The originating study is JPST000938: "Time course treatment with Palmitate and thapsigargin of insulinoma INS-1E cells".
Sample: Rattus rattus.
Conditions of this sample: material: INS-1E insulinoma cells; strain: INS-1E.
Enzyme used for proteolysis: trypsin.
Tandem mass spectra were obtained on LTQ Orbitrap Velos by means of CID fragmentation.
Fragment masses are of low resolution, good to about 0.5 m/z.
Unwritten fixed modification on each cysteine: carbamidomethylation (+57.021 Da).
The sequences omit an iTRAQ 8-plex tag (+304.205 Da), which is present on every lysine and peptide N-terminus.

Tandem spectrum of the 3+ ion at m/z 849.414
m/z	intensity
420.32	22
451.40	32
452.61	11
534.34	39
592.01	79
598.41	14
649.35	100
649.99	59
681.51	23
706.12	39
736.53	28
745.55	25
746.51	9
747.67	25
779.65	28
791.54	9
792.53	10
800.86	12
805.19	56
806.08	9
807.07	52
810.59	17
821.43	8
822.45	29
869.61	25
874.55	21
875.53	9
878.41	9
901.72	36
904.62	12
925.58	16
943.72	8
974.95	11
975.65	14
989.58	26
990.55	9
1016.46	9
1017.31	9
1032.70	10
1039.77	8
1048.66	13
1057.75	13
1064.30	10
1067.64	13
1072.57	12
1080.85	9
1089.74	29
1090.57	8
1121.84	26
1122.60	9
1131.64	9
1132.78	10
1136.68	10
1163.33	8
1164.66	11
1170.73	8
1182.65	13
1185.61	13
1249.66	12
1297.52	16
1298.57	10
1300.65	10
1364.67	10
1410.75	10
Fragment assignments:
  420.32 b(1)
  451.40 y(1)
  534.34 b(6)++
  592.01 b(7)++
  598.41 y(2)
  649.35 b(8)++
  706.12 b(9)++
  745.55 y(3)
  746.51 y(3) iso1
  779.65 b(10)++
  791.54 b(4)
  874.55 y(4)
  875.53 y(4) iso1
  878.41 y(11)++
  901.72 b(12)++
  904.62 b(5)
  974.95 b(13)++
  989.58 y(5)
  990.55 y(5) iso1
  1048.66 b(14)++
  1064.30 y(14)++
  1067.64 b(6)
  1136.68 y(6)
  1164.66 b(7)-H2O
  1182.65 b(7)
  1249.66 y(7)
  1364.67 y(8)
  1410.75 b(9)
Ranked matches:
* DRSQLYDDLM(ox)DEFM(ox)K - 99%
Mods: oxidation on M10 and oxidation on M14
Intensity explained: 50%
Cleavages seen: 12 of 14
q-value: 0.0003
Source protein: Malic enzyme (Me2, A0A0G2K502)
Residues: 240-254
Stretches of unproven order: R2-Q4